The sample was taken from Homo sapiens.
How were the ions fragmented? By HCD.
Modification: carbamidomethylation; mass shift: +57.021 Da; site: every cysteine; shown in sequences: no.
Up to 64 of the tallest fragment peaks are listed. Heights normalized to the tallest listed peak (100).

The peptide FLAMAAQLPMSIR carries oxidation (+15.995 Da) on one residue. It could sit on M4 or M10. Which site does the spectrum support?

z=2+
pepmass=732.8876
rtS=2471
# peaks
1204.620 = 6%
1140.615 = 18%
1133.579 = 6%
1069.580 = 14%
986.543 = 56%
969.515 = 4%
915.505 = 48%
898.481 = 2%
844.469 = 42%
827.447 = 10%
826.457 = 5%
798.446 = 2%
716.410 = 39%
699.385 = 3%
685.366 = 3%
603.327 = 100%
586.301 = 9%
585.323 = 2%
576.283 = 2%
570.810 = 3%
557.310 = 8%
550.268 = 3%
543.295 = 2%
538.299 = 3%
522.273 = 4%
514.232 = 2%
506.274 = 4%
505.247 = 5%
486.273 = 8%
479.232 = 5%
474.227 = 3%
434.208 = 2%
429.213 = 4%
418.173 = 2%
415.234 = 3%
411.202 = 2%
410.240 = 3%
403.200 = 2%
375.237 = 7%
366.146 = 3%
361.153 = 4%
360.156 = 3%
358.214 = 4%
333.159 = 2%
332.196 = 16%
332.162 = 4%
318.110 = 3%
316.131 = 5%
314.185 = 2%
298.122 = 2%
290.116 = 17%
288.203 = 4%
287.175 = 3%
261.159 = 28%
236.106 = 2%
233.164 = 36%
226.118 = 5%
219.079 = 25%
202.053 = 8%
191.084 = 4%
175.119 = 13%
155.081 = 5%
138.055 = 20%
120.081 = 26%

On the basis of y5 at 603.327, y8 at 915.505 and y9 at 986.543, the site that fits is M4, not M10. The modification lies on M4, hence FLAM[Oxidation]AAQLPMSIR.

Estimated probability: 99%
Interpreted peaks: 603.327 (y5), 986.543 (y9), 915.505 (y8), 844.469 (y7), 716.410 (y6), 233.164 (a2), 261.159 (b2), 120.081 (immonium F), 219.079 (int. AM[Oxidation]), 1140.615 (y11-CH4SO), 290.116 (int. AM[Oxidation]A), 332.196 (b3), 1069.580 (y10-CH4SO), 175.119 (y1), 827.447 (y7-NH3), 586.301 (y5-NH3), 557.310 (b6-CH4SO), 486.273 (b5-CH4SO), 375.237 (y3), 1204.620 (y11), 1133.579 (y10), 479.232 (b4), 826.457 (y7-H2O), 316.131 (int. PMS), 288.203 (y2), 429.213 (int. LPMS), 361.153 (int. AM[Oxidation]AA), 969.515 (y9-NH3), 191.084 (int. AM[Oxidation]-CO), 522.273 (a5), 332.162 (int. LAM[Oxidation]), 506.274 (y4), 699.385 (y6-NH3), 550.268 (b5), 410.240 (int. AQLP), 685.366 (b7-CH4SO), 415.234 (b4-CH4SO), 898.481 (y8-NH3), 418.173 (int. M[Oxidation]AAQ), 798.446 (b8-CH4SO), 314.185 (b3-H2O), 403.200 (int. LAM[Oxidation]A), 298.122 (int. PMS-H2O)